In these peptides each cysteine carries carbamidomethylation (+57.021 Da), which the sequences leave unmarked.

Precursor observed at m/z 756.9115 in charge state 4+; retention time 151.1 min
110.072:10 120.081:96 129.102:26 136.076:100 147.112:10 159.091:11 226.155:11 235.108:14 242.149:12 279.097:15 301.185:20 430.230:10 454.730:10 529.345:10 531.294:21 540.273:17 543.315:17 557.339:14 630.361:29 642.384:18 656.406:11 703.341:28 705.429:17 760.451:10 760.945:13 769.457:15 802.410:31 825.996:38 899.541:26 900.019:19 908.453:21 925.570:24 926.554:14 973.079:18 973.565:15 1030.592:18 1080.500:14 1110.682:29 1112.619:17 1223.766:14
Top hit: GDPKAAYVYDFFLQWIGKGLLVLEGPK (confident)
Elemental formula: C147H218N32O37; Mass error: +0.3 ppm; Share of listed intensity explained: 84%; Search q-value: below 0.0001; Order taken from the database: G1-A6, G17-K18, G19-L21, G25-P26
Peak identities: [(120.081, "imm F"), (129.102, "y1-H2O"), (136.076, "imm Y"), (147.112, "y1"), (159.091, "imm W"), (226.155, "y2-H2O"), (235.108, "internal AY"), (242.149, "internal LQ"), (279.097, "internal YD"), (301.185, "y3"), (430.230, "y4"), (531.294, "internal PKAAY"), (540.273, "b6"), (543.315, "y5"), (630.361, "internal PKAAYV"), (642.384, "y6"), (703.341, "b7"), (705.429, "y13++"), (760.451, "y14-H2O++"), (760.945, "y14-NH3++"), (769.457, "y14++"), (802.410, "b8"), (825.996, "y15++"), (899.541, "y16++"), (925.570, "y9"), (973.079, "y17++"), (1030.592, "y18++"), (1080.500, "b10"), (1110.682, "y11"), (1223.766, "y12")]

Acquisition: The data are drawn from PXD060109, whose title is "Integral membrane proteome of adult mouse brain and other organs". This sample is of Mus musculus origin. The digestion used trypsin.